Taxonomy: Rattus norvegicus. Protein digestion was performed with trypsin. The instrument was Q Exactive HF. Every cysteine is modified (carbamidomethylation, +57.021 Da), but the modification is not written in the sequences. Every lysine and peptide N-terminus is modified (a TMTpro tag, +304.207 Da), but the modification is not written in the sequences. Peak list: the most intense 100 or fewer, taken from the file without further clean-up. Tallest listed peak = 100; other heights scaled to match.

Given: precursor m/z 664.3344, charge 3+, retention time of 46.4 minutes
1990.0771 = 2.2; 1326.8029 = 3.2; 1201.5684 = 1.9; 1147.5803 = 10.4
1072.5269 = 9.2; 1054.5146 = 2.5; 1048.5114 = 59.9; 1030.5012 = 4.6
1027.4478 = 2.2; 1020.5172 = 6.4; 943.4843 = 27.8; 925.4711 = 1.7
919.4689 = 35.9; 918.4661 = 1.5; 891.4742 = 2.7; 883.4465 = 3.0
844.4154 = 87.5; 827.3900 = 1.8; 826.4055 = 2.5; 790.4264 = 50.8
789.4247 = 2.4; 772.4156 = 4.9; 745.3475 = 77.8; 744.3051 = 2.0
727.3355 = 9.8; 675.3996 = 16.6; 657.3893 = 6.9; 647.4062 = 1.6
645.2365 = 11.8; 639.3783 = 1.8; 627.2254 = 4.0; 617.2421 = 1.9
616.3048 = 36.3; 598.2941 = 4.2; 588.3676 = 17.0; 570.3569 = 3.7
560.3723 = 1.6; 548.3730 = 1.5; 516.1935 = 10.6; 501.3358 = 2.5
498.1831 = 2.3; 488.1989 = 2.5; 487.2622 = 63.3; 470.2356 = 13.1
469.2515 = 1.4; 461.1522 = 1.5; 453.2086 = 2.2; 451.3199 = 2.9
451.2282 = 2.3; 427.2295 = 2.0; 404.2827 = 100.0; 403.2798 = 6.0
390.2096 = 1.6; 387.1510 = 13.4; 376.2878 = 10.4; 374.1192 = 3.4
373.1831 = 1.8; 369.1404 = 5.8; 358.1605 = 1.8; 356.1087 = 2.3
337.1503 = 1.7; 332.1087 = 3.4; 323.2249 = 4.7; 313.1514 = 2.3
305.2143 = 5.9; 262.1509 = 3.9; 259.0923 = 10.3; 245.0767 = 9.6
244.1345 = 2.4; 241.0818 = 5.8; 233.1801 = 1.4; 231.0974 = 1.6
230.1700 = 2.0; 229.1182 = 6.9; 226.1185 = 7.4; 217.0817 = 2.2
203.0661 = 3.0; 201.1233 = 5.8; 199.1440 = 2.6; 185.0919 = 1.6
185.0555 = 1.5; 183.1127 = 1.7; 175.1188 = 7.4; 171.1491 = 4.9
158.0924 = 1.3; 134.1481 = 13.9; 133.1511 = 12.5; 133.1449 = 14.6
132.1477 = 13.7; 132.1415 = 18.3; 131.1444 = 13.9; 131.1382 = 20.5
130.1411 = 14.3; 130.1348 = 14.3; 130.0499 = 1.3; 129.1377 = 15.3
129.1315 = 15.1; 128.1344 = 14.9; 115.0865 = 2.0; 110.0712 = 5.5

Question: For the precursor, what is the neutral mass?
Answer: Neutral mass: 1989.981 Da; formula: (m/z − 1.00728) × 3.

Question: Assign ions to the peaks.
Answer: y1 +R (175.12), y2 +S (262.15), y3 +Q (390.21), y4 +P (487.26), y4(2+) (244.13), y5 +E (616.30), y6 +E (745.35), y7 +V (844.42), y8 +V (943.48), y9 +E (1072.53), y10 +E (1201.57), b1 +V (404.28), b2 +P (501.34), b3 +S (588.37), b4 +S (675.40), b5 +D (790.43), b6 +E (919.47), b7 +E (1048.51), b8 +V (1147.58), y1-NH3 (158.09), y4-H2O (469.25), y4-NH3 (470.24), y5-H2O (598.29), y6-H2O (727.34), y7-H2O (826.41), y7-NH3 (827.39), y8-H2O (925.47), y9-H2O (1054.51), b3-H2O (570.36), b4-H2O (657.39), b5-H2O (772.42), b7-H2O (1030.50), a1 (376.29), a3 (560.37), a4 (647.41), a6 (891.47), a7 (1020.52), int VV-CO (171.15), int SD-H2O (185.06), int PS (185.09), int VV (199.14), int EV-CO (201.12), int SD (203.07), int DE-CO (217.08), int PQ (226.12), int EV (229.12), int EE-CO (231.10), int EE-H2O (241.08), int DE (245.08), int EE (259.09), int PQS (313.15), int SDE (332.11), int DEE-H2O (356.11), int EEV (358.16), int DEE (374.12), int PSSD (387.15), int SDEE (461.15), int PSSDE (516.19), int PSSDEE (645.24), tag ion (305.21), tag reporter (128.13), tag reporter (129.13), tag reporter (129.14), tag reporter (130.13), tag reporter (130.14), tag reporter (131.14), tag reporter (131.14), tag reporter (132.14), tag reporter (132.15), tag reporter (133.14), tag reporter (133.15), tag reporter (134.15)

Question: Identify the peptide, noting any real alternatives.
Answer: VPSSDEEVVEEPQSR
Est. probability: 0.99

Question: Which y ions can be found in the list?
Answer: y1, y2, y3, y4, y5, y6, y7, y8, y9 and y10.

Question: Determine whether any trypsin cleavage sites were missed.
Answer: No missed sites.